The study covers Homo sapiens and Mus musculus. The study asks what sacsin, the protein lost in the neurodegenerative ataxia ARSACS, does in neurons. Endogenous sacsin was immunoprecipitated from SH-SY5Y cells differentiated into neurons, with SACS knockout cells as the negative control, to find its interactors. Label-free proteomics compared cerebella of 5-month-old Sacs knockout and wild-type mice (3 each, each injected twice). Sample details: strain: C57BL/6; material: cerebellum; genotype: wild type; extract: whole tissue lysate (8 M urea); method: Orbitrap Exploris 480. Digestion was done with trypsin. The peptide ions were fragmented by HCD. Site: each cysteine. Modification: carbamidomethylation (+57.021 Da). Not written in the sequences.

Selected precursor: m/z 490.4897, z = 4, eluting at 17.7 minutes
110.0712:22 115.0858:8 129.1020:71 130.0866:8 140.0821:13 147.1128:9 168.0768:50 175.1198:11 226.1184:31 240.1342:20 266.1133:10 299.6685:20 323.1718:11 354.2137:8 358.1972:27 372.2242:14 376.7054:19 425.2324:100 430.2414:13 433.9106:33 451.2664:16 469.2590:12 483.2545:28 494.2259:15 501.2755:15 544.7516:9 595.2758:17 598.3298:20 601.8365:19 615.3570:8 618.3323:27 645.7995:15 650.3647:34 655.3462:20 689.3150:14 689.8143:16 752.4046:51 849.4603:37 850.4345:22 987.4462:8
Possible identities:
1. KEPQVSTTTHYNHMGTK	probable, 90%
Monoisotopic mass: 1957.9316 Da; Precursor error: -1.0 ppm; Backbone bonds with an ion: 7 of 16; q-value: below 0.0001; Protein: Receptor-type tyrosine-protein phosphatase zeta (Ptprz1, B9EKR1); Protein's organism: Mus musculus; Precursor neutral mass: 1957.930 Da; Residues the ladder does not order: K1-Q4, H10-T16
Fragment annotation:
- immonium H, 110.07
- y1-H2O, 129.10
- y1-NH3, 130.09
- y1, 147.11
- b2-H2O, 240.13
- b4, 483.25
- y8 2+, 494.23
- y9 2+, 544.75
- y10 2+, 595.28
- y11 2+, 645.80
- y12 2+, 689.32
- y12 2+ 13C, 689.81
- y8, 987.45